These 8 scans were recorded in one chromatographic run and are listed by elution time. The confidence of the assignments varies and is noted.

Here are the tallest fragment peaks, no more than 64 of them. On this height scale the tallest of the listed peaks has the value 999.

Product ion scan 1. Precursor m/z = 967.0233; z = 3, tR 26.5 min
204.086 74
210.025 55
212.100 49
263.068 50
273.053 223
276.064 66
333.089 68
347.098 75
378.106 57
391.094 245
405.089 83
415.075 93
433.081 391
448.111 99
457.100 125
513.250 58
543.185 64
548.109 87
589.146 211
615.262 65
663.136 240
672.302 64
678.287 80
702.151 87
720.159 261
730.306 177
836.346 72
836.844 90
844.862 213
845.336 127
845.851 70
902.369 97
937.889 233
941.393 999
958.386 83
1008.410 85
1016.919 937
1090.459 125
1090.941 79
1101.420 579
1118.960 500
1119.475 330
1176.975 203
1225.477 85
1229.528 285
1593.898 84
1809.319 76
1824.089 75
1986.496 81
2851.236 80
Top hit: C(+39.99)EC(+57.02)DDGFTGADC(+57.02)GELKC(+57.02)PNGC(+57.02)SGHGR
Confidence in the match: 0.75
Lower-ranked matches: none in contention
Peaks accounted for: 212.10 is int. PN, 273.05 is b2, 276.06 is int. C(+57.02)D, 347.10 is int. ADC(+57.02), 405.09 is a3, 415.08 is b3-18, 433.08 is b3, 448.11 is int. C(+57.02)DDG, 513.25 is y5, 548.11 is b4, 615.26 is y11^2, 663.14 is b5, 702.15 is b6-18, 720.16 is b6, 730.31 is y7, 836.35 is y15-17^2, 836.84 is y15-17^2 13C, 844.86 is y15^2, 902.37 is y16^2, 937.89 is y17^2, 941.39 is y9, 1008.41 is y19-17^2, 1016.92 is y19^2, 1090.46 is y20^2, 1101.42 is y10, 1118.96 is y21^2, 1225.48 is y23-17^2, 1229.53 is y11

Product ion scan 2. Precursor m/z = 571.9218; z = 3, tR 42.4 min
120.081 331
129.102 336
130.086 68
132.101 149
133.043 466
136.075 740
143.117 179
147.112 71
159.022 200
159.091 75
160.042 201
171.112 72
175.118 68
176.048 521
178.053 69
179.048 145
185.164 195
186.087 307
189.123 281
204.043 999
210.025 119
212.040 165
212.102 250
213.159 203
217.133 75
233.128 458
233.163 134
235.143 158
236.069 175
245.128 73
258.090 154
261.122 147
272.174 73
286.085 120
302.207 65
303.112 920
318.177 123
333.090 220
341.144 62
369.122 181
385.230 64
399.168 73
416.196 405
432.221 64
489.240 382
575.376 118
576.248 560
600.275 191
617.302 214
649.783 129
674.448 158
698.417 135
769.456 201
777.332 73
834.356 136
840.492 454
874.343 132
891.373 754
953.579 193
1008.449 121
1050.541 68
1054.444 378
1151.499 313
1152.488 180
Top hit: (+43.01)-C(+57.02)VLFPYGGC(+57.02)QGNGNK
Confidence in the match: 0.90
Lower-ranked matches: none in contention
Theoretical neutral mass: 1712.7399 Da
Bond coverage: 13 of 14
Peaks accounted for: 120.08 is immonium F, 129.10 is y1-18, 130.09 is y1-17, 133.04 is immonium C(cam), 136.08 is immonium Y, 147.11 is y1, 176.05 is a1, 185.16 is int. VL-28, 186.09 is int. QG, 204.04 is b1, 213.16 is int. VL, 233.13 is int. PY-28, 245.13 is y5^2, 261.12 is int. PY, 303.11 is b2, 318.18 is y3, 416.20 is b3, 432.22 is y4, 489.24 is y5, 576.25 is y11^2, 600.28 is y6-17, 617.30 is y6, 649.78 is y12^2, 777.33 is y7, 834.36 is y8, 874.34 is y9-17, 891.37 is y9, 1054.44 is y10, 1151.50 is y11

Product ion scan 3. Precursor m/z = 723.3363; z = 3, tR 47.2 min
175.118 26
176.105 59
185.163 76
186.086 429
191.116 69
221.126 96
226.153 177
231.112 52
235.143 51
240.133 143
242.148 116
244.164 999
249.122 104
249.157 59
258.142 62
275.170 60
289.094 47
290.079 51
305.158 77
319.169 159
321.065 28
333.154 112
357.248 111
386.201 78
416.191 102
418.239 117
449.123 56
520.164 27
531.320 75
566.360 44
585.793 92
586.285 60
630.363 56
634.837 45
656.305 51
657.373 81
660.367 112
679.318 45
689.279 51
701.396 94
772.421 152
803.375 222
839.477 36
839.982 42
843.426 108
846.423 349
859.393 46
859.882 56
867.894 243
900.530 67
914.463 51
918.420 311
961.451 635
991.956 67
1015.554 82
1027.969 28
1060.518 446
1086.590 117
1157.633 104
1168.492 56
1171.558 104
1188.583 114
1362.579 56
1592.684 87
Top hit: (+43.01)-AAFTEC(+57.02)C(+57.02)QAADKAAC(+57.02)LLPK
Confidence in the match: 0.85
Lower-ranked matches: none in contention
Theoretical neutral mass: 2166.9860 Da
Bond coverage: 12 of 18
Peaks accounted for: 186.09 is b2, 221.13 is int. FT-28, 226.15 is y2-18, 231.11 is int. FT-18, 244.16 is y2, 249.12 is int. FT, 289.09 is int. C(+57.02)Q, 290.08 is int. EC(+57.02), 305.16 is a3, 321.07 is int. C(+57.02)C(+57.02), 333.15 is b3, 357.25 is y3, 386.20 is int. AADK, 416.19 is b4-18, 449.12 is int. C(+57.02)C(+57.02)Q, 520.16 is int. C(+57.02)C(+57.02)QA, 630.36 is y5, 634.84 is y12-17^2, 701.40 is y6, 803.38 is y14^2, 867.89 is y15^2, 900.53 is y8, 918.42 is y16^2, 991.96 is y17^2, 1015.55 is y9, 1086.59 is y10, 1157.63 is y11

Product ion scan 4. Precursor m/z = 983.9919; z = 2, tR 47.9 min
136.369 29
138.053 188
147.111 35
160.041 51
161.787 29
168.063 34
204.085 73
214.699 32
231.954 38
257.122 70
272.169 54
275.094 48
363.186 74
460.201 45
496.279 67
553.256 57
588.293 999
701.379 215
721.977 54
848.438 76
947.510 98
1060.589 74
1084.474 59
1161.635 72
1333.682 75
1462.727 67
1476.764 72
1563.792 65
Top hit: AQGFTED(+57.02)TIVFLPQTDK
Confidence in the match: 0.70
Lower-ranked matches: none in contention
Peaks accounted for: 147.11 is y1, 257.12 is b3, 363.19 is y3, 588.29 is y5, 701.38 is y6, 848.44 is y7, 947.51 is y8, 1060.59 is y9, 1161.64 is y10, 1333.68 is y11, 1462.73 is y12, 1563.79 is y13

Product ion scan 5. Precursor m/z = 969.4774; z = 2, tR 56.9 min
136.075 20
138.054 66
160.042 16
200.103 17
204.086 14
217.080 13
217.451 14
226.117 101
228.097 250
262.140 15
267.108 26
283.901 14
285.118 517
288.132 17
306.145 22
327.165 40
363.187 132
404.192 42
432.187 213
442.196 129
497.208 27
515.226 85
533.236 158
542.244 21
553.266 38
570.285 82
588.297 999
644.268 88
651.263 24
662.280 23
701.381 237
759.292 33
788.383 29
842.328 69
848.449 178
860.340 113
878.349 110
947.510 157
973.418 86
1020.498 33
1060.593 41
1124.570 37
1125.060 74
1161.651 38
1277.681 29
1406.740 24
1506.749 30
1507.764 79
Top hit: (+27.99)-AQGFTEDTIVFLPQTDK
Confidence in the match: 0.90
Lower-ranked matches: none in contention
Theoretical neutral mass: 1936.9418 Da
Bond coverage: 13 of 16
Peaks accounted for: 200.10 is a2, 217.08 is int. DT, 226.12 is int. PQ, 228.10 is b2, 262.14 is y2, 267.11 is b3-18, 285.12 is b3, 288.13 is int. GFT-18, 306.15 is int. GFT, 327.17 is int. PQT, 363.19 is y3, 404.19 is a4, 432.19 is b4, 515.23 is b5-18, 533.24 is b5, 570.29 is y5-18, 588.30 is y5, 644.27 is b6-18, 662.28 is b6, 701.38 is y6, 759.29 is b7-18, 848.45 is y7, 860.34 is b8-18, 878.35 is b8, 947.51 is y8, 973.42 is b9-18, 1060.59 is y9, 1161.65 is y10, 1506.75 is y13

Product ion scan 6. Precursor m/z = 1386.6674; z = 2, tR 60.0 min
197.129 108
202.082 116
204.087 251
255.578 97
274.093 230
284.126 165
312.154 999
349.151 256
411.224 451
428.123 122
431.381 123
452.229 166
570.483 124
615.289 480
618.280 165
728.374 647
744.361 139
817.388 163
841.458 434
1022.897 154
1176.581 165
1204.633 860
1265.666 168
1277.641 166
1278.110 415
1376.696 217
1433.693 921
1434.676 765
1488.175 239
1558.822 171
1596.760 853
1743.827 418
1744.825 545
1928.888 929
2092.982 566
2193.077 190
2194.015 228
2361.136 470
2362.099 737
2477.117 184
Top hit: VPVDPATYGQ(+0.98)FYGGDSYIILYNYR
Confidence in the match: 0.55
Lower-ranked matches: VPVDPATYGQFYGGDSYIILYNYR isolated at M+1 (prob. 0.15)
Deamidation and a 13C precursor both add about 1 Da.
Peaks accounted for for the leading candidate: 197.13 is b2, 284.13 is int. DPA, 312.15 is int. PVD, 411.22 is b4, 452.23 is y3, 615.29 is y4, 728.37 is y5, 841.46 is y6, 1204.63 is y9, 1376.70 is y11, 1433.69 is y12, 1596.76 is y13, 1743.83 is y14, 1744.83 is y14 13C, 2092.98 is y17, 2194.02 is y18, 2362.10 is y20, 2477.12 is y21

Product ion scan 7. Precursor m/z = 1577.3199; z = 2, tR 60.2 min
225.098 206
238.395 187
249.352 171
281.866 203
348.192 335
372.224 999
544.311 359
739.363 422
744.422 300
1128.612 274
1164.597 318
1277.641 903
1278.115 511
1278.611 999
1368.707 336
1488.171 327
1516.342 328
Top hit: ALYYDLISSPDIHGTYKELLDTVTAPQK isolated at M+2
Confidence in the match: 0.60
Lower-ranked matches: none in contention
Peaks accounted for: 348.19 is b3, 372.22 is y3, 544.31 is y5, 739.36 is b6, 744.42 is y7

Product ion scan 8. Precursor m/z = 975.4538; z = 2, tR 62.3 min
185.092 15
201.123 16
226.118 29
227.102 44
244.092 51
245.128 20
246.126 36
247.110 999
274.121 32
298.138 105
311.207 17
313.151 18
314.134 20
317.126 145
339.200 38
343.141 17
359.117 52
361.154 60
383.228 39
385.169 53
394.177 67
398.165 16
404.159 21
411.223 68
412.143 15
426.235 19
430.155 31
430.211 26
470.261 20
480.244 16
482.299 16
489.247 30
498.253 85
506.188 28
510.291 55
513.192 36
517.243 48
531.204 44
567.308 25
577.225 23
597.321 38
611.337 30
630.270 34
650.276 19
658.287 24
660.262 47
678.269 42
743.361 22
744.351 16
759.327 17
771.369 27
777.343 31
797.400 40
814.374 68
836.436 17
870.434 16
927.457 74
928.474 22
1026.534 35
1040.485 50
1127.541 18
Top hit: GVC(+57.02)ISPEAIVTADGADFPM
Confidence in the match: 0.90
Lower-ranked matches: none in contention
Theoretical neutral mass: 1948.8911 Da
Bond coverage: 8 of 18
Peaks accounted for: 185.09 is int. SP, 201.12 is int. IS, 227.10 is int. PE, 244.09 is int. ADG, 245.13 is int. FP, 246.13 is int. C(+57.02)I-28, 247.11 is y2, 274.12 is int. C(+57.02)I, 298.14 is int. PEA, 314.13 is int. SPE, 317.13 is b3, 343.14 is int. C(+57.02)IS-18, 359.12 is int. DGAD, 361.15 is int. C(+57.02)IS, 385.17 is int. SPEA, 394.18 is y3, 411.22 is int. PEAI, 430.21 is b4, 489.25 is a5, 510.29 is int. PEAIV, 517.24 is b5, 611.34 is int. PEAIVT, 814.37 is b8, 927.46 is b9, 1026.53 is b10

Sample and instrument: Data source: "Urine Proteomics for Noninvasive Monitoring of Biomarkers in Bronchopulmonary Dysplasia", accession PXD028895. Taxon: Homo sapiens. Recorded for this sample: material: urine; time: within 72 hours of birth; extract: MStern Blotting tryptic digest. The proteins had been digested by trypsin. The mass spectrometer used was Q Exactive, with HCD as the fragmentation method.